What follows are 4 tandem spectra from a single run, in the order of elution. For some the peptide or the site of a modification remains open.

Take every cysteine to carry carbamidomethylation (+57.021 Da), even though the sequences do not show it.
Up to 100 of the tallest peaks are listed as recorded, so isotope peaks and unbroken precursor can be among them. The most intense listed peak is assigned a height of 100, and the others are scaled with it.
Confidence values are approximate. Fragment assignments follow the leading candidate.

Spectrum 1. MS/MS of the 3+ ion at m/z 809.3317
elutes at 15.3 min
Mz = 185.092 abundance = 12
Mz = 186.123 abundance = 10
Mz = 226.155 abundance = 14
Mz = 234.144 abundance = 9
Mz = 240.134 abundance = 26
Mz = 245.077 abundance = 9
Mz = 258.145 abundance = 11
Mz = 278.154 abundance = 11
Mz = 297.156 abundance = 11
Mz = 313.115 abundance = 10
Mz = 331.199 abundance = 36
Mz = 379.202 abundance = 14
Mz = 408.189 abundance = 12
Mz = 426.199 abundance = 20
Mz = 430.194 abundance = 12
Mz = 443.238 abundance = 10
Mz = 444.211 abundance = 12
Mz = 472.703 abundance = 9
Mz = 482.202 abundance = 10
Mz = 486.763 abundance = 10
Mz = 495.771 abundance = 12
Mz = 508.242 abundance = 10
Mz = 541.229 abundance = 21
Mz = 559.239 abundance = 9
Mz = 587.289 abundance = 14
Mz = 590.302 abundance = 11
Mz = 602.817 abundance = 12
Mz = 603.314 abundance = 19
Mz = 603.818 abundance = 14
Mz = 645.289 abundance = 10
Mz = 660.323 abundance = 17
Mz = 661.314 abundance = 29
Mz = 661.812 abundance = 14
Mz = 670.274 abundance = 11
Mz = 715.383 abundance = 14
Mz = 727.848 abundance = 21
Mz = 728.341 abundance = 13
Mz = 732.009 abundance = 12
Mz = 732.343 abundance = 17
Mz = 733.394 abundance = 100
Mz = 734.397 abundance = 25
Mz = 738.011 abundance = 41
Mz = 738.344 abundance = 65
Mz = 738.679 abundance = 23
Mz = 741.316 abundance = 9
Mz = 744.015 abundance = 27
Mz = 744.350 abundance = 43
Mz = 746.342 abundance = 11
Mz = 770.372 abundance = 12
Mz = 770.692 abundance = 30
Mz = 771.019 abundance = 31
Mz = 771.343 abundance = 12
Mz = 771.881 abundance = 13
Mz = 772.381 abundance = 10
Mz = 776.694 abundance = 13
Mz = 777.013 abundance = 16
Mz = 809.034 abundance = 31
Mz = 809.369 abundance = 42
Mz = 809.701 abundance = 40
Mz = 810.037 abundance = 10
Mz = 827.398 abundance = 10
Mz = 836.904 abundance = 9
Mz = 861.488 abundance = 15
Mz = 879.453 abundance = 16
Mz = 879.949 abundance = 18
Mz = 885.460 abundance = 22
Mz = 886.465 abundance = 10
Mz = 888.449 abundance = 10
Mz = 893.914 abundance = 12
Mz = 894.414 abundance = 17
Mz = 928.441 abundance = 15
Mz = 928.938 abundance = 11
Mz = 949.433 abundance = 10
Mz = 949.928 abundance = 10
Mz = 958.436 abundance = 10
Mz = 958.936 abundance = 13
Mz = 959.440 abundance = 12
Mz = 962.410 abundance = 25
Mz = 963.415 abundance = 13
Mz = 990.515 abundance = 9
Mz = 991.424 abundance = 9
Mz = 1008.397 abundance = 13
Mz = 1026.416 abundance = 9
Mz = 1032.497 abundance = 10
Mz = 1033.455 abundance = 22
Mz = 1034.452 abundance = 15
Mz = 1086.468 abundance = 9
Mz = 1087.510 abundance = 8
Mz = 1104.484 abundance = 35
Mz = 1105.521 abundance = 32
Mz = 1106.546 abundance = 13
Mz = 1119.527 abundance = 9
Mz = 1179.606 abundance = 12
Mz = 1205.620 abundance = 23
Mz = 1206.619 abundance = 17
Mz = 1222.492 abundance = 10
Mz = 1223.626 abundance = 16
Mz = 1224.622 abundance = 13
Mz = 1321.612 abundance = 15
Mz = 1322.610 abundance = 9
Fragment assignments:
m/z 278.154: y2 +MK
m/z 379.202: y3 +T
m/z 508.242: y4 +E
m/z 733.394: y6 +PK
m/z 861.488: y7 +K
m/z 495.771: y8²⁺ +E
m/z 602.817: y10²⁺ +VD
m/z 660.323: y11²⁺ +D
m/z 444.211: b4
m/z 559.239: b5 +D
m/z 715.383: y6-H2O
m/z 486.763: y8-H2O²⁺
m/z 297.156: b3-H2O
m/z 426.199: b4-H2O
m/z 541.229: b5-H2O
m/z 670.274: b6-H2O
m/z 741.316: b7-H2O
m/z 430.194: int(GKED)
m/z 587.289: int(PKETM)
m/z 734.397: y6+i
Putative peptide: EGKEDEAS(ph)T(ph)DVDEKPKETMK - 98%
Modifications: phosphorylation on S8 and phosphorylation on T9
Theoretical neutral mass: 2424.9645 Da
Taxon: Mus musculus

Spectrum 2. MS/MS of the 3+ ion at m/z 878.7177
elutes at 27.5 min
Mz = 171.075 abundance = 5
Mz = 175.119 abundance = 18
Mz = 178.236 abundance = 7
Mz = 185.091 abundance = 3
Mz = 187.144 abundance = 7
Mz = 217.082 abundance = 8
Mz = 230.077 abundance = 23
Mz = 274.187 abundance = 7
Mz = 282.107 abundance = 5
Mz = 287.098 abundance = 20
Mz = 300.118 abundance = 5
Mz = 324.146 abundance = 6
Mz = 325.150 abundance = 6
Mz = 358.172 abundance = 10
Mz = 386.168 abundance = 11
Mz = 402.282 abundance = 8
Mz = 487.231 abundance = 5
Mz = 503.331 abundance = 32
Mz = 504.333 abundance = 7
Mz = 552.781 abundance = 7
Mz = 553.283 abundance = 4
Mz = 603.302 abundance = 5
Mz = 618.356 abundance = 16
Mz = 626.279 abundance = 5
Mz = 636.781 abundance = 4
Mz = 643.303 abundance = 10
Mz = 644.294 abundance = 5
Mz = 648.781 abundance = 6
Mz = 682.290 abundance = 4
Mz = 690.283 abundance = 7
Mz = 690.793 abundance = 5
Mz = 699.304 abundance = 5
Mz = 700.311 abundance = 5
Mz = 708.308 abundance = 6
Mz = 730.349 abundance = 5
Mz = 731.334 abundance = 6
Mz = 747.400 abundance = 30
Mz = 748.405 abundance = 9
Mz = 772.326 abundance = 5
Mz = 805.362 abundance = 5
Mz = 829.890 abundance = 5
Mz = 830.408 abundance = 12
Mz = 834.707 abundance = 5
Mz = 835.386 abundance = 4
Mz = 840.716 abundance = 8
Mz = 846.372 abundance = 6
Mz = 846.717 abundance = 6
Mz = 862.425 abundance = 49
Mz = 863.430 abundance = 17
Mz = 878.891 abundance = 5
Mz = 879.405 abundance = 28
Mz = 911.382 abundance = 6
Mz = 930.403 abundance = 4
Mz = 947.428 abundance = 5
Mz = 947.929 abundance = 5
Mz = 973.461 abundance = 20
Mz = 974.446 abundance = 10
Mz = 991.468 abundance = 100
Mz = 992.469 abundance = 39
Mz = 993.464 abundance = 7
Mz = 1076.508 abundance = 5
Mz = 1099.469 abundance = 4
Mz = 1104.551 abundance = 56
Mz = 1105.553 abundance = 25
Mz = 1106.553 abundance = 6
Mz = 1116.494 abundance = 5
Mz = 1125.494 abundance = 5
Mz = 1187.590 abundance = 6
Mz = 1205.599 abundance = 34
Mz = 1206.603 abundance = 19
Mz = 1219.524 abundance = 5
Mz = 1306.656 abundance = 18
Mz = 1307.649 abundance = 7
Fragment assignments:
m/z 175.119: y1 +R
m/z 274.187: y2 +V
m/z 402.282: y3 +K
m/z 503.331: y4 +T
m/z 618.356: y5 +D
m/z 747.400: y6 +E
m/z 862.425: y7 +D
m/z 991.468: y8 +E
m/z 1104.551: y9 +I
m/z 552.781: y9²⁺
m/z 1205.599: y10 +T
m/z 603.302: y10²⁺
m/z 1306.656: y11 +T
m/z 230.077: b2 +ND
m/z 287.098: b3 +G
m/z 386.168: b4 +V
m/z 643.303: b6 +KE
m/z 973.461: y8-H2O
m/z 974.446: y8-NH3
m/z 487.231: y8-H2O²⁺
m/z 1187.590: y10-H2O
m/z 947.428: y17-H3PO4²⁺
m/z 626.279: b6-NH3
m/z 358.172: a4
m/z 217.082: int(ES)
m/z 504.333: y4+i
m/z 553.283: y9²⁺+i
m/z 748.405: y6+i
m/z 863.430: y7+i
m/z 947.929: y17-H3PO4²⁺+i
m/z 992.469: y8+i
m/z 1105.553: y9+i
m/z 1106.553: y9+2i
m/z 1206.603: y10+i
m/z 1307.649: y11+i
Putative peptide: NDGVKESSES(ph)TNTTIEDEDTKVR - 35% / NDGVKESS(ph)ESTNTTIEDEDTKVR - 30% / NDGVKES(ph)SESTNTTIEDEDTKVR - 15% / NDGVKESSEST(ph)NTTIEDEDTKVR - 10%
The doubt is over which residue is modified.
Taxon: Mus musculus

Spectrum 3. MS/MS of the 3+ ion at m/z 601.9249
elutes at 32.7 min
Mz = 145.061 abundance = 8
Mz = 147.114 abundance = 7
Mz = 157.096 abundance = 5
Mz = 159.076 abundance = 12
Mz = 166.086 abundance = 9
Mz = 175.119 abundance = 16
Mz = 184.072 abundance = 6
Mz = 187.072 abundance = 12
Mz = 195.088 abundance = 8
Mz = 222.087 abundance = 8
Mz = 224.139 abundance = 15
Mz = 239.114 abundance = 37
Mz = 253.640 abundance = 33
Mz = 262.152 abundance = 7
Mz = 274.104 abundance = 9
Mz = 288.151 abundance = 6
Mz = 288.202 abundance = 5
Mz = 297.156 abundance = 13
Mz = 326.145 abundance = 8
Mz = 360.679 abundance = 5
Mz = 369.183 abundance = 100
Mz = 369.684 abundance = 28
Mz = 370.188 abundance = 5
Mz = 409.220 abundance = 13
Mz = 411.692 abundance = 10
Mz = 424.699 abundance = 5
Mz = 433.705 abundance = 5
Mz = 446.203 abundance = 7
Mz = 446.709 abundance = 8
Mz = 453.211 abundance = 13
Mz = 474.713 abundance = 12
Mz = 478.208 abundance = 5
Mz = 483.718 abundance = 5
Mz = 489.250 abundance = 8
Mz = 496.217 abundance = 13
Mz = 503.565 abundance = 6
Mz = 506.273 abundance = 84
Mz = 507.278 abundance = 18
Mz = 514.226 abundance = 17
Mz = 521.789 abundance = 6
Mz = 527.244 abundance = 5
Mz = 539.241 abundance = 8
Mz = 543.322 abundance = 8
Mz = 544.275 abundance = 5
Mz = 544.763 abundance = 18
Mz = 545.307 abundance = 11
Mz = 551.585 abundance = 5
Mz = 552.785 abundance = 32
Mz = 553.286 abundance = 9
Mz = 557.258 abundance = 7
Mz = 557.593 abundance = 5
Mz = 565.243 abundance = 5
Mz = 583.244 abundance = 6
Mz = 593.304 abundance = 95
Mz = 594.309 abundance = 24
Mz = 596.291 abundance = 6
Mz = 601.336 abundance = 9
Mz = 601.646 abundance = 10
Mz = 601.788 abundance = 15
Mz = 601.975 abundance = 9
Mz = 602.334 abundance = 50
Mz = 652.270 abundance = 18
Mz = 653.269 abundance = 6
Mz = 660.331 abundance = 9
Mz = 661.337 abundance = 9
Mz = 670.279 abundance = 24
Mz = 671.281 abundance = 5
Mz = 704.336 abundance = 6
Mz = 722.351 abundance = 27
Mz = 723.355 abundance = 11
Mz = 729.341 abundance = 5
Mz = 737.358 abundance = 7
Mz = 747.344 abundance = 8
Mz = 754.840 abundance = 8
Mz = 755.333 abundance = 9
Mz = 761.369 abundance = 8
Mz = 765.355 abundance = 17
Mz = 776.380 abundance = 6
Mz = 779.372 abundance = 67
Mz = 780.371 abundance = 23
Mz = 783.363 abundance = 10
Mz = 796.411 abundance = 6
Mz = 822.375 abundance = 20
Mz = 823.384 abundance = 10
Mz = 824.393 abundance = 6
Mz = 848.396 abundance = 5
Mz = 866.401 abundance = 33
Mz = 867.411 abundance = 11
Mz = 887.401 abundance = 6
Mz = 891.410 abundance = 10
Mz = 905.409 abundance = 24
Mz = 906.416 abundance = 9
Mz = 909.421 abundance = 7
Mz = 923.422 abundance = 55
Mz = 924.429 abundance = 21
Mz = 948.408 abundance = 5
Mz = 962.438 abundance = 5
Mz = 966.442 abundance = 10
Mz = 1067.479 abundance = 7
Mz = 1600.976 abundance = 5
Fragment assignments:
m/z 175.119: y1 +R
m/z 262.152: y2 +S
m/z 409.220: y3 +F
m/z 506.273: y4 +P
m/z 253.640: y4²⁺
m/z 593.304: y5 +S
m/z 297.156: y5²⁺
m/z 722.351: y6 +E
m/z 779.372: y7 +G
m/z 866.401: y8 +S
m/z 433.705: y8²⁺
m/z 923.422: y9 +G
m/z 239.114: b2 +TH
m/z 326.145: b3 +S
m/z 514.226: b5 +TS
m/z 489.250: y4-NH3
m/z 288.151: y5-H2O²⁺
m/z 704.336: y6-H2O
m/z 848.396: y8-H2O
m/z 424.699: y8-H2O²⁺
m/z 905.409: y9-H2O
m/z 453.211: y9-H2O²⁺
m/z 496.217: b5-H2O
m/z 583.244: b6-H3PO4
m/z 670.279: b7-H3PO4
m/z 783.363: b8-H3PO4
m/z 145.061: int(GS)
m/z 159.076: int(GE-CO)
m/z 187.072: int(GE)
m/z 274.104: int(SGE)
m/z 507.278: y4+i
m/z 594.309: y5+i
m/z 671.281: b7-H3PO4+i
m/z 723.355: y6+i
m/z 780.371: y7+i
m/z 867.411: y8+i
m/z 906.416: y9-H2O+i
m/z 924.429: y9+i
Putative peptide: THSTSS(ph)SIGSGESPFSR - 55% / THSTSSS(ph)IGSGESPFSR - 35%
The doubt is over which residue is modified.
Taxon: Mus musculus

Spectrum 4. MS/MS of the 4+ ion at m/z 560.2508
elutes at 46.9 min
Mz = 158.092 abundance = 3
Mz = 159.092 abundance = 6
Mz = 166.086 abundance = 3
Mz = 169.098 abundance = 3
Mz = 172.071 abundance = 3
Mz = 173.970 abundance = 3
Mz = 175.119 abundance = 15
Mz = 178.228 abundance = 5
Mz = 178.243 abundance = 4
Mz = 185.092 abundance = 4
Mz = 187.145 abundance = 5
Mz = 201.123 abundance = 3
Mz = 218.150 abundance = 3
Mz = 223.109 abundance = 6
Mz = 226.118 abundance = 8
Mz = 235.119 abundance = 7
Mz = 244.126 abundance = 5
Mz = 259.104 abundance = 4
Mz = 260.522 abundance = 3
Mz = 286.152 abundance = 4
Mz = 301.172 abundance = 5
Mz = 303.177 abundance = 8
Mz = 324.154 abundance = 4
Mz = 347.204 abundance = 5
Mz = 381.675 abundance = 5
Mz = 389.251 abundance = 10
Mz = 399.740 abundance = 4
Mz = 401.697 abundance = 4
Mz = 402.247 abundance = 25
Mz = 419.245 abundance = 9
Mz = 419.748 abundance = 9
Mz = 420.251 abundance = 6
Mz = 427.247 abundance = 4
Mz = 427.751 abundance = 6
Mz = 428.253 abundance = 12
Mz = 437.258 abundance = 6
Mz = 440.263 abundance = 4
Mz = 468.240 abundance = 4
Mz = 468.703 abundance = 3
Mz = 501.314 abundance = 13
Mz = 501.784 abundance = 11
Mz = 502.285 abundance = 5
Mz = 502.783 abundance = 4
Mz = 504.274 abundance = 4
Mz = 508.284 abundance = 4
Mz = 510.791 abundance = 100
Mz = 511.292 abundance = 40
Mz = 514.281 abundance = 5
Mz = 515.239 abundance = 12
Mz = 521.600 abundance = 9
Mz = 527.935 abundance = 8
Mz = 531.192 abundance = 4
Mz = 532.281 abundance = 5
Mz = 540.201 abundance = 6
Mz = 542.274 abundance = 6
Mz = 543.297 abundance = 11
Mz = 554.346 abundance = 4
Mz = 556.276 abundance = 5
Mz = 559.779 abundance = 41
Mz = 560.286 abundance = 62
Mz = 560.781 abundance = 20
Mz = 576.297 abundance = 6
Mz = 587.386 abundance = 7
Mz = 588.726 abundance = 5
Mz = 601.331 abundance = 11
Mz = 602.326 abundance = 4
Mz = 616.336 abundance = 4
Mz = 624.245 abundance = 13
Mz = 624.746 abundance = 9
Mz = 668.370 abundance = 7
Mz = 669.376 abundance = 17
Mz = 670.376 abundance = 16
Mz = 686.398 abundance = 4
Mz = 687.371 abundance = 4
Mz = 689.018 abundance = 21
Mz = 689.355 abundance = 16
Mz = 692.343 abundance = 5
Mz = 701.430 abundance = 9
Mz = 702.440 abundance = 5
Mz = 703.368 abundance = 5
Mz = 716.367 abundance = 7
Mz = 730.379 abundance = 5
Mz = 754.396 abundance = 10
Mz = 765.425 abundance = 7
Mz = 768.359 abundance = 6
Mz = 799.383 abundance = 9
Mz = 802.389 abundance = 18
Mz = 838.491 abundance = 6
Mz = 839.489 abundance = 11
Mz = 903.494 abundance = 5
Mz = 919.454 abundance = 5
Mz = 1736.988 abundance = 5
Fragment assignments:
m/z 175.119: y1 +R
m/z 303.177: y2 +Q
m/z 402.247: y3 +V
m/z 501.314: y4 +V
m/z 616.336: y5 +D
m/z 730.379: y6 +N
m/z 540.201: b8²⁺
m/z 588.726: b9²⁺ +P
m/z 624.245: b10²⁺ +A
m/z 158.092: y1-NH3
m/z 286.152: y2-NH3
m/z 531.192: b8-H2O²⁺
m/z 159.092: immonium W
m/z 624.746: b10²⁺+i
Putative peptide: ETRHSWDS(ph)PAFNNDVVQR - 60% / ETRHS(ph)WDSPAFNNDVVQR - 25% / ET(ph)RHSWDSPAFNNDVVQR - 10%
The doubt is over which residue is modified.
Taxon: Mus musculus

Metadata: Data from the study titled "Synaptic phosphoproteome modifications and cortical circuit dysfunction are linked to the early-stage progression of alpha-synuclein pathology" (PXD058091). The sample derives from Mus musculus. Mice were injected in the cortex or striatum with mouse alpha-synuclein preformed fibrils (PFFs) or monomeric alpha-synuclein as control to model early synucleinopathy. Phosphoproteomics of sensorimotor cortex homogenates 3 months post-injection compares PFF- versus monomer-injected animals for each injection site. Conditions of this sample: strain: C57; material: sensorimotor cortex homogenate; treatment: monomeric alpha-synuclein (control); time: 3 months post-injection; extract: phosphopeptide enrichment (PolyMAC). Digestion: trypsin. For these measurements the instrument was Orbitrap Fusion Lumos and fragmentation was done by HCD.